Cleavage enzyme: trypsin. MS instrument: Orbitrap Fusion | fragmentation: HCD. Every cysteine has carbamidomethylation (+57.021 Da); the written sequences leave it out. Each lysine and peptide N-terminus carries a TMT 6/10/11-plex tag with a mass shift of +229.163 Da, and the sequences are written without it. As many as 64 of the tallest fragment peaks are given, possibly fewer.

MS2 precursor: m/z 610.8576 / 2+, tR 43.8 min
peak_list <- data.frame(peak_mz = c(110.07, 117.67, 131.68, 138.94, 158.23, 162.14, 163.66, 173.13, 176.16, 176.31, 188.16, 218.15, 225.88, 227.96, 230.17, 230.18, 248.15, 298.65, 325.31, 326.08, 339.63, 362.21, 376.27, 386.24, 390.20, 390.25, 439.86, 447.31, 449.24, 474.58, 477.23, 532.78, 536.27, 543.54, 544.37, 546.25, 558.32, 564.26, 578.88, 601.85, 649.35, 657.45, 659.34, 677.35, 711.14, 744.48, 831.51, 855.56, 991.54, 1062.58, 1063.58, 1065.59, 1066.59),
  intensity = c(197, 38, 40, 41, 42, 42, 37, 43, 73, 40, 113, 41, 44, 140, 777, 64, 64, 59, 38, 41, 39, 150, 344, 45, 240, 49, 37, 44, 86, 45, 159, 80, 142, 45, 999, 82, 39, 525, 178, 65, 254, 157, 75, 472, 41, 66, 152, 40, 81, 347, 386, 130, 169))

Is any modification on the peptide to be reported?
No, none to report.

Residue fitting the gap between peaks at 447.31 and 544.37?
For a gap of 97.06, the match is proline (P), with residue mass 97.05.

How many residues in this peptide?
It has 7 residues.

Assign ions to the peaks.
- 230.17: tag ion
- 362.21: a1
- 376.27: y1
- 390.20: b1
- 447.31: y2
- 449.24: a2
- 477.23: b2
- 536.27: a3
- 544.37: y3
- 546.25: b3-H2O
- 564.26: b3
- 601.85: prec-H2O++
- 649.35: a4
- 657.45: y4
- 659.34: b4-H2O
- 677.35: b4
- 744.48: y5
- 831.51: y6

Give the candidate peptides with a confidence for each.
CSSLPAK - 0.99